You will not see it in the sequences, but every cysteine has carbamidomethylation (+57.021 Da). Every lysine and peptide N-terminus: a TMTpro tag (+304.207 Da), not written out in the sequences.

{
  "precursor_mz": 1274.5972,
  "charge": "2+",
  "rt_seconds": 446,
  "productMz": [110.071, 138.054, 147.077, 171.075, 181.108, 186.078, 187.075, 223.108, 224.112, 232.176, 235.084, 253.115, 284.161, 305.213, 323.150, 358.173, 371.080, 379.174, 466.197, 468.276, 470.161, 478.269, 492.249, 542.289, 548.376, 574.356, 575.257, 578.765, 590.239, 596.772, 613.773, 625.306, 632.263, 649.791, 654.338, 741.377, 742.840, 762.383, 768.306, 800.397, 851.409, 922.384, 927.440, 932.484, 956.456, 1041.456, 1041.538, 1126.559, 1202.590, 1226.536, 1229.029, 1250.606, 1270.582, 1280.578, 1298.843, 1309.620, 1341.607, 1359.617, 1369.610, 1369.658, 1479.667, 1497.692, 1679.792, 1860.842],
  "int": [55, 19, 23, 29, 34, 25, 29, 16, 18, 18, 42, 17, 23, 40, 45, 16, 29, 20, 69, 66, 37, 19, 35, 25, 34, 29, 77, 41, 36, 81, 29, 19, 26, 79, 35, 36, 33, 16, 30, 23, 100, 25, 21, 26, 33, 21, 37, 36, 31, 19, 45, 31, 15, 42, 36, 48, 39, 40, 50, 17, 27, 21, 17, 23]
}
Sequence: YEGSGEDGGAAAQSLYIANHAY
Assignment confidence: 99%
Theoretical neutral mass: 2547.1839 Da
Share of listed intensity explained: 31%
Backbone bonds with an ion: 11 of 21
Neutral mass: 2547.180 Da
Peak identities:
110.071 H immonium
253.115 y2
305.213 cleaved tag
358.173 AAQS internal
468.276 b1
575.257 y5
654.338 b3
741.377 b4
851.409 y7
927.440 b6
1250.606 y11
1280.578 b11-H2O
1369.610 b12
1479.667 b13-H2O
1497.692 b13
1679.792 b15-H2O
1860.842 b16

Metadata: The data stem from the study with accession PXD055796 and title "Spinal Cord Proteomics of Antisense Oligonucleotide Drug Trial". Sample organism: Homo sapiens. Protease for the digest: trypsin. The instrument was Orbitrap Astral, and the fragmentation method was HCD.